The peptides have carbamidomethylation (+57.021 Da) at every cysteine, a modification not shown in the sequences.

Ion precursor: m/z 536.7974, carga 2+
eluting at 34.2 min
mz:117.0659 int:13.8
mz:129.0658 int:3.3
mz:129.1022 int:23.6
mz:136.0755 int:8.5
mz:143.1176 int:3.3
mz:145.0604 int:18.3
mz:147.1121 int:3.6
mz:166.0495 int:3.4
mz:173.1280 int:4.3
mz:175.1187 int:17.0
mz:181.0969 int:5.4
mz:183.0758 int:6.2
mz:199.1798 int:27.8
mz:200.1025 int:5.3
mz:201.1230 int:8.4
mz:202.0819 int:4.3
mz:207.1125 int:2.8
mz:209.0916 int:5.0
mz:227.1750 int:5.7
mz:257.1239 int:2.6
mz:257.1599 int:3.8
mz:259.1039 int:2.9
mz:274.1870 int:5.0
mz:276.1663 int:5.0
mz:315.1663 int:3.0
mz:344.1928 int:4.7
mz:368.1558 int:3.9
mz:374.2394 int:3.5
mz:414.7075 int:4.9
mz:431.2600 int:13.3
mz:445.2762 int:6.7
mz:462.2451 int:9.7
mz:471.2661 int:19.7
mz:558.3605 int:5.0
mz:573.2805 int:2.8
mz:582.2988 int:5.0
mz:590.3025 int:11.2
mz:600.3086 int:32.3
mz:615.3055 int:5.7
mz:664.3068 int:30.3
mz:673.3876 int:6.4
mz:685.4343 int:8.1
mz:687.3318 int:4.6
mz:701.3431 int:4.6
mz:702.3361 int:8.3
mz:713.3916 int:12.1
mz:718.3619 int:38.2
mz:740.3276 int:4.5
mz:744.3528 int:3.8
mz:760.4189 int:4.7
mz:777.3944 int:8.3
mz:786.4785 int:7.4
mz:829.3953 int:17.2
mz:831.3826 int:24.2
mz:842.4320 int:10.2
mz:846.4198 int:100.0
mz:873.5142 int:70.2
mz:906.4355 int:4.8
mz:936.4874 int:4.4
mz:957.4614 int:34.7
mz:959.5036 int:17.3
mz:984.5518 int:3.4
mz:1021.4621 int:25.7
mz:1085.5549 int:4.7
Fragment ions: 175.1187 -> y1 +R, 276.1663 -> y2 +T, 462.2451 -> y3 +W, 590.3025 -> y4 +Q, 718.3619 -> y5 +Q, 846.4198 -> y6 +Q, 959.5036 -> y7 +I, 227.1750 -> b2 +II, 573.2805 -> y4-17, 829.3953 -> y6-17, 414.7075 -> y6-18^2, 199.1798 -> a2
Plausible peptides:
1) IIQQQWTR [99%]
Modified residues: none
Share of listed intensity explained: 33%
Bond coverage: 7 of 7
Precursor neutral mass: 1071.580 Da
Looks chimeric with: SGGGLSKDEIENM[+15.9949]VR (3+), giving 145.0604 -> b2, 202.0819 -> b3, 259.1039 -> b4, 274.1870 -> y2, 664.3068 -> y5, 702.3361 -> b8, 777.3944 -> y6, 831.3826 -> b9, 906.4355 -> y7, 1021.4621 -> y8

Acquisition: The biological source of the sample is Schistosoma mansoni. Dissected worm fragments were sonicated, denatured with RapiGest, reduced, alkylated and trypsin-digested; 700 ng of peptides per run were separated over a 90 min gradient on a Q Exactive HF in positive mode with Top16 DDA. Conditions of this sample: material: esophageal fragment of adult worm; time: adult, 45 days after mouse infection. Digestion: trypsin. The spectra were recorded on Q Exactive HF.